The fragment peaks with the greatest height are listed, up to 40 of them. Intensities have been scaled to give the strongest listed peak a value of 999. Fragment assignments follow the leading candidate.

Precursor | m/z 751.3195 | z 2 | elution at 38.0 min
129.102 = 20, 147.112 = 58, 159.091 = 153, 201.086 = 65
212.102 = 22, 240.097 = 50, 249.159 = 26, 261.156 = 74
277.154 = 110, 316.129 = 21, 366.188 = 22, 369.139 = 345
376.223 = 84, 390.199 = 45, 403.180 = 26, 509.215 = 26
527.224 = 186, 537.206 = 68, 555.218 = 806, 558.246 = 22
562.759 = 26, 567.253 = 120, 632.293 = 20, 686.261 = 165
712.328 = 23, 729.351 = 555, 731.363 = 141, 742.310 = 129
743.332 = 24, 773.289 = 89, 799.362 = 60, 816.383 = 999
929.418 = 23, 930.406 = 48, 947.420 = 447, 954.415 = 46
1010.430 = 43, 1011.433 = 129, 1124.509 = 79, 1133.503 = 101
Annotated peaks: 129.102 [y1-H2O+] | 147.112 [y1+] | 159.091 [immonium W] | 201.086 [int AE] | 212.102 [a3+] | 240.097 [b3+] | 261.156 [y2+] | 316.129 [int EW] | 369.139 [b4+] | 390.199 [y3+] | 527.224 [a5+] | 537.206 [b5-H2O+] | 555.218 [b5+] | 558.246 [y9-H2O++] | 567.253 [y9++] | 632.293 [y5+] | 686.261 [b6+] | 712.328 [y6-NH3+] | 729.351 [y6+] | 742.310 [precursor-H2O++] | 773.289 [b7+] | 799.362 [y7-NH3+] | 816.383 [y7+] | 929.418 [y8-H2O+] | 930.406 [y8-NH3+] | 947.420 [y8+] | 1133.503 [y9+]
Top candidate: [Gln->pyro-Glu]-QGAEWMSPNQENK - 0.99
Bonds covered: 9 of 12
Protein: Protocadherin-9 (PCDH9, Q9HC56)
Protein positions: 852-864
Species: Homo sapiens
Neutral mass: 1500.624 Da
Residues the ladder does not order: Q1-A3, N9-Q10

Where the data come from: Organism of origin: Homo sapiens. The digestion used trypsin. Fragmentation technique: HCD.